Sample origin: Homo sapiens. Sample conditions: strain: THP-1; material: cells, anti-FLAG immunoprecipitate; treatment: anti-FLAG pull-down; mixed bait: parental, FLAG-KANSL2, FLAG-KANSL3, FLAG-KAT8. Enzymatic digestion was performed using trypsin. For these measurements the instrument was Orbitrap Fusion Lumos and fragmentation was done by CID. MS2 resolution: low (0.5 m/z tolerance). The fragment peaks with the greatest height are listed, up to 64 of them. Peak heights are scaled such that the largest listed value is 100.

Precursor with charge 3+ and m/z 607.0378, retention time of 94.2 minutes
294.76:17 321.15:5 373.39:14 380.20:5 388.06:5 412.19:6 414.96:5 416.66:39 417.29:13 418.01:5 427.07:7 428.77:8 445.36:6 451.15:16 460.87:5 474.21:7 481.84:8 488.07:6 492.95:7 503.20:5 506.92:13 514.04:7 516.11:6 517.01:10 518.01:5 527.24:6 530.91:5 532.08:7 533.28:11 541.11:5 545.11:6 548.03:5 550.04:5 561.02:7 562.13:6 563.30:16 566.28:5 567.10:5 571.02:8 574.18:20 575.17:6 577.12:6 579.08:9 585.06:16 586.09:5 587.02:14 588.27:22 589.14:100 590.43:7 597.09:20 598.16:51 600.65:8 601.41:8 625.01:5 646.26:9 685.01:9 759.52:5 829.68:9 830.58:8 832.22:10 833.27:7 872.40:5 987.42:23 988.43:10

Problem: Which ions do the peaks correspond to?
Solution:
m/z 451.15: y1
m/z 588.27: y2
m/z 294.76: y2(2+)
m/z 832.22: y4
m/z 416.66: y4(2+)
m/z 474.21: y5(2+)
m/z 530.91: y6(2+)
m/z 533.28: b2
m/z 646.26: b3
m/z 872.40: b5
m/z 987.42: b6
m/z 685.01: b9(2+) or y9-NH3(2+)
m/z 833.27: y4 M+1
m/z 988.43: b6 M+1

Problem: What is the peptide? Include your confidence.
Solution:
1. (+304.21)-EVILIDPFHK(+304.21), high

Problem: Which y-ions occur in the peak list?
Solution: y1, y2, y4, y5 and y6.

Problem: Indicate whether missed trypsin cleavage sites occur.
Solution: Missed sites: 0.

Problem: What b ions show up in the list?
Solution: b2, b3, b5 and b6.

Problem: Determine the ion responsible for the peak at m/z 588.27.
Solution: You are looking at y2 at m/z 588.27, which corresponds to the last 2 residues (HK), charge 1+.